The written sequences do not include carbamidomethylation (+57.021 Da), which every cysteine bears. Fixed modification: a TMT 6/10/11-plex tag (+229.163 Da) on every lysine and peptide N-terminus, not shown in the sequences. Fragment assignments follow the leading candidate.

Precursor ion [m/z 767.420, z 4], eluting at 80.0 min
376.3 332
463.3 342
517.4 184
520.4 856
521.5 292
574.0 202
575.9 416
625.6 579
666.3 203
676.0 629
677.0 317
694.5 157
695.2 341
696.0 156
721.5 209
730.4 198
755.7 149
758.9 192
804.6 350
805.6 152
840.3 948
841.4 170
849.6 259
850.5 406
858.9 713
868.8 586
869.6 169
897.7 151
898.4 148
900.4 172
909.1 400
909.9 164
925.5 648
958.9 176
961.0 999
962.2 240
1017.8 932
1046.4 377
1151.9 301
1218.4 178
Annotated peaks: y1 = 376.3; y2 = 463.3; y8(2+) = 517.4; y3 = 520.4; y3 iso1 = 521.5; y9(2+) = 574.0; y11(2+) = 666.3; y12(2+) or a4 = 694.5; y13(2+) = 730.4; b14(2+) = 840.3; y16-H2O(2+) = 849.6; b5 = 850.5; y16(2+) = 858.9; b15(2+) = 868.8; y17(2+) = 909.1; b16(2+) = 925.5; y18(2+) = 958.9; b17(2+) = 961.0; b18(2+) = 1017.8; b19(2+) = 1046.4; b21(2+) = 1151.9
Putative peptide: TN(deam)LYQDDAVTGEAAGLALGLVMLGSK
Conf.: 0.40
Close rivals: TNLYQ(deam)DDAVTGEAAGLALGLVMLGSK (0.35)

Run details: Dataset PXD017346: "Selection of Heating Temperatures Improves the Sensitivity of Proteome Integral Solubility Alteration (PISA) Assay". The sample was obtained from Homo sapiens. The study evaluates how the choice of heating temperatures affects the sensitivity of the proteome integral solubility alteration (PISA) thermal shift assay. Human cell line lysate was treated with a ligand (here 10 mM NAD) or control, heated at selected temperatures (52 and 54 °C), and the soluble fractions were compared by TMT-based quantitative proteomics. Sample details: material: cell line lysate. The sample was digested using trypsin. Instrument and fragmentation method: Orbitrap Fusion, CID. The fragment scans are low resolution (about ±0.5 m/z).